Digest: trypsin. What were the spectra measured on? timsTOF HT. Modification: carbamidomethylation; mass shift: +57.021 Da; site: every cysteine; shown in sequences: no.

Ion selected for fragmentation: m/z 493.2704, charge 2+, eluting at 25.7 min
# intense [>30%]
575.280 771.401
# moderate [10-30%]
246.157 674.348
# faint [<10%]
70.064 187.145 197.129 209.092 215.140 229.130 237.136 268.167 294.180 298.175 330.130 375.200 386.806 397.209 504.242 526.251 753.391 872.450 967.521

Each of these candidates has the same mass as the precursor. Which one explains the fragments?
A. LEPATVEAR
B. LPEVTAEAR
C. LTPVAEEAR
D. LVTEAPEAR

Answer C: LTPVAEEAR. Matching the b and y ions to the spectrum gives 3 for A, 3 for B, 8 for C and 3 for D.

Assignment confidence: 0.99
Ion assignments: y7+ 771.401 | y5+ 575.280 | y2+ 246.157 | y6+ 674.348 | y4+ 504.242 | b2+ 215.140 | b2-H2O+ 197.129 | int(PVA) 268.167 | y3+ 375.200 | y8+ 872.450 | a2+ 187.145 | int(PVAE) 397.209 | immonium P 70.064 | y2-NH3+ 229.130 | y7-H2O+ 753.391 | int(PVAEE) 526.251 | int(AEE) 330.130 | int(TPV) 298.175 | b3-H2O+ 294.180